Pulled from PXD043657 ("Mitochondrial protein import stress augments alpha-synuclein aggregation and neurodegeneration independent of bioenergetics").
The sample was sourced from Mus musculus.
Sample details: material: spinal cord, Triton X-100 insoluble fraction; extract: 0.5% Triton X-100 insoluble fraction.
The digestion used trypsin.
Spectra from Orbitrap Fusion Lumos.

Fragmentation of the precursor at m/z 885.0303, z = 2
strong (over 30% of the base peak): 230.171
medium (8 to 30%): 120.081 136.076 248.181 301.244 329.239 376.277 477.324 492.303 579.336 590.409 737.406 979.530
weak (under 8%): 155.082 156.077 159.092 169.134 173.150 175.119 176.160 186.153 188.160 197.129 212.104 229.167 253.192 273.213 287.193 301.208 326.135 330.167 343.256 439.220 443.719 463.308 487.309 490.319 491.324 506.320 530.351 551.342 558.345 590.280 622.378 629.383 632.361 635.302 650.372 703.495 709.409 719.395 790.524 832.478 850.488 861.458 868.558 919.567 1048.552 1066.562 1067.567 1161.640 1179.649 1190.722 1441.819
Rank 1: (tmt)-VYSASLESLLTK(tmt)
Probability: 99%
Molecular formula: C75[13C]8H139N15[15N]2O24 | Precursor error: +4.1 ppm | Intensity explained: 68% | Backbone bonds with an ion: 11 of 11 | Source protein: Myb-binding protein 1A (Mybbp1a, Q7TPV4) | Neutral mass: 1768.046 Da | Residues whose order the peaks leave open: none
Fragment annotation: 136.076 Imm-Y | 230.171 whole tag | 301.244 a1 | 329.239 b1 | 330.167 internal SLE | 376.277 y1 | 477.324 y2 | 492.303 b2 | 551.342 a3 | 579.336 b3 | 590.409 y3 | 622.378 a4 | 632.361 b4-H2O | 650.372 b4 | 703.495 y4 | 709.409 a5 | 719.395 b5-H2O | 737.406 b5 | 790.524 y5 | 832.478 b6-H2O | 850.488 b6 | 919.567 y6 | 979.530 b7 | 1048.552 b8-H2O | 1066.562 b8 | 1067.567 b8 M+1 | 1161.640 b9-H2O | 1179.649 b9 | 1190.722 y9